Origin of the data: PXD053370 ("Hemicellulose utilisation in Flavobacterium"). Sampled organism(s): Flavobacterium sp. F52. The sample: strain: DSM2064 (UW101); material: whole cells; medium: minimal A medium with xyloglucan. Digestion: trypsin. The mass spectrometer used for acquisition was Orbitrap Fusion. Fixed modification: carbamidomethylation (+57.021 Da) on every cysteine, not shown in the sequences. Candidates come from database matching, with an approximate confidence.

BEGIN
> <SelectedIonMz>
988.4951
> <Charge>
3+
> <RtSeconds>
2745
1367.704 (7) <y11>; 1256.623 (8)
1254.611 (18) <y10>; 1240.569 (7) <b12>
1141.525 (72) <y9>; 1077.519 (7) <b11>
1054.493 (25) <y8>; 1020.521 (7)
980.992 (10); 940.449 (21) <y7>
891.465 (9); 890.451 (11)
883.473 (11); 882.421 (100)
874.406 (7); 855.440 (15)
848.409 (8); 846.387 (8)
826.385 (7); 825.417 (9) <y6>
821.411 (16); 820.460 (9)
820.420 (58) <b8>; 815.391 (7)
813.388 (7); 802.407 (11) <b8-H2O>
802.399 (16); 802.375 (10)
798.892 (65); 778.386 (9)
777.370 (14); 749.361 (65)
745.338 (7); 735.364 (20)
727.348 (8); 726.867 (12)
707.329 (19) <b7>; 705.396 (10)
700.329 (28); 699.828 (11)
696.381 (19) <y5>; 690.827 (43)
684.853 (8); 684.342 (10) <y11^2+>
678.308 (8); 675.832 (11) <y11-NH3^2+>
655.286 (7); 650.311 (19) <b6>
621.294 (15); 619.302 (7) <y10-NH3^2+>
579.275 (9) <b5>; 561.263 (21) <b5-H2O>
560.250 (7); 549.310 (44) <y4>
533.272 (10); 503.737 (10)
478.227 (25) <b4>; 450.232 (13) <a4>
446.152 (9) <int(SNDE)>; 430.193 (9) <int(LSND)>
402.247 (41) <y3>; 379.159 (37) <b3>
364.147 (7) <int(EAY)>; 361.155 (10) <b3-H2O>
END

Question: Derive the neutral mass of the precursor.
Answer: (m/z − 1.00728) × 3 = 2962.463 Da.

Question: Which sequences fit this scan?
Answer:
* YTNVTAGIGEAYTGVVLLSNDEFFLNR [high]

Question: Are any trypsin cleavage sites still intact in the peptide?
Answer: None.

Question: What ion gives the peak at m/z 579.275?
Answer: Peak m/z 579.275 -> b5: the first 5 residues (YTNVT), charge 1+.

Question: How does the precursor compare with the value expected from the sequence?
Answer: The calculated value is m/z 988.4977, and the resulting error is -2.6 ppm.

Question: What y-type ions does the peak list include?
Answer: y3, y4, y5, y6, y7, y8, y9, y10 and y11.